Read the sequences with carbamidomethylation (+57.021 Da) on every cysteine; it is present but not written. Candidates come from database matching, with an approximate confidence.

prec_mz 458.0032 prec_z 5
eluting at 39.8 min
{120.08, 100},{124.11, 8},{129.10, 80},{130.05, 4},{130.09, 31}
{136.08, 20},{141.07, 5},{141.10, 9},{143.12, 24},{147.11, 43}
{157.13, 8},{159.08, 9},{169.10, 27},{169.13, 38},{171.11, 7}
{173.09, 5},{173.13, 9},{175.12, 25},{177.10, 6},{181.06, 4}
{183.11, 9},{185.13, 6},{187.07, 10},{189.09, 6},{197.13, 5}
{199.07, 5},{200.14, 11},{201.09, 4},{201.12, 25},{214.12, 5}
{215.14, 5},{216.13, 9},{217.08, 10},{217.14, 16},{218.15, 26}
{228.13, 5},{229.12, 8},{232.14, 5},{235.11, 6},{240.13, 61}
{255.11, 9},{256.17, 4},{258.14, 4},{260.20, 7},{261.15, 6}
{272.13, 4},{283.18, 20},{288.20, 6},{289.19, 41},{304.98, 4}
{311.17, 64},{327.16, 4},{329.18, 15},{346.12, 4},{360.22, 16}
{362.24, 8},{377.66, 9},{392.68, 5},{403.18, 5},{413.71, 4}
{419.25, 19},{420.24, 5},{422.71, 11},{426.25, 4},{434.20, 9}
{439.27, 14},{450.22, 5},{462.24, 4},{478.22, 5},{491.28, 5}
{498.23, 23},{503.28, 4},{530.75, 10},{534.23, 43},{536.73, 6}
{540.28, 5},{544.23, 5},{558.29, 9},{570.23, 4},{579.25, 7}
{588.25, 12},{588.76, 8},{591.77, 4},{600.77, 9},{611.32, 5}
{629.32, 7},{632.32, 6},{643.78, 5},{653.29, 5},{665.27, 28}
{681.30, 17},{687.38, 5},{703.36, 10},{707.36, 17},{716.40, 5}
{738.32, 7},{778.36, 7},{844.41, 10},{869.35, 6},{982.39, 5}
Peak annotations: 147.11 -> y(1) +K, 362.24 -> y(3) +SK, 491.28 -> y(4) +E, 707.36 -> y(6) +SE, 844.41 -> y(7) +H, 422.71 -> y(7)++, 530.75 -> y(9)++ +SE, 588.25 -> y(10)++ +D, 681.30 -> y(12)++ +GE, 778.36 -> b(6), 129.10 -> y(1)-H2O, 130.09 -> y(1)-NH3, 413.71 -> y(7)-H2O++, 478.22 -> y(8)-H2O++, 643.78 -> y(11)-H2O++, 217.14 -> a(2), 346.12 -> int. SEE, 403.18 -> int. MDR, 534.23 -> int. DRFD, 120.08 -> imm F
Top hit: LMDRFDFGEDSEHSEESKK
Estimated probability: 99%
Modifications: none
Theoretical neutral mass: 2284.9906 Da
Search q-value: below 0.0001
Protein match: SR-related and CTD-associated factor 8 (Scaf8, Q6DID3)
Residues: 263-281
Species: Mus musculus

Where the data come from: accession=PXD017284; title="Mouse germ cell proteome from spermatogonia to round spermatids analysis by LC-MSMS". Sample source (organism): Mus musculus. Sample conditions: material: male germ cells; fraction: fraction 1. Digestion protease: trypsin. Instrument: Q Exactive HF, HCD.